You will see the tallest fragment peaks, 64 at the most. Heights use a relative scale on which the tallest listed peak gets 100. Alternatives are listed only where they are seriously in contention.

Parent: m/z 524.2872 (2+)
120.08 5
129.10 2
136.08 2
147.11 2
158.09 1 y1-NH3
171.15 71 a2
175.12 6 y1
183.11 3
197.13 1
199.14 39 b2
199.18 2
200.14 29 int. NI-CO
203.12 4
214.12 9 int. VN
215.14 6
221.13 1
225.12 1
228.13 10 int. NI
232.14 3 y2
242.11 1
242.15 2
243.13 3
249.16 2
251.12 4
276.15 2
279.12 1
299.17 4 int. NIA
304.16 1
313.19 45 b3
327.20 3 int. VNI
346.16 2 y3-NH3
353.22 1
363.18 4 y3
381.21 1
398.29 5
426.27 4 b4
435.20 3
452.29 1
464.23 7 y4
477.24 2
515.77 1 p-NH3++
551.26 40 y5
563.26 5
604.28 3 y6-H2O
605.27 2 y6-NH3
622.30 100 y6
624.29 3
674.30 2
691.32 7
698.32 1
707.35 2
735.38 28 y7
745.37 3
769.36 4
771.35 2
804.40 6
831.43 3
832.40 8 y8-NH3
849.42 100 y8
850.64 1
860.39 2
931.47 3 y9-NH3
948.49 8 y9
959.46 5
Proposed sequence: VVNIASTMGR (high, 99%)
Calculated mass: 1046.5543 Da
Bonds covered: 9 of 9
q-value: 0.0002
Species: Rattus norvegicus
Order not shown by the fragments: none

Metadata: Sampled organism(s): Rattus norvegicus. Recorded for this sample: strain: BXH6 recombinant inbred; material: liver; genotype: wild type. Protease used: trypsin. The mass spectrometer used was Orbitrap Exploris 480, with HCD as the fragmentation method.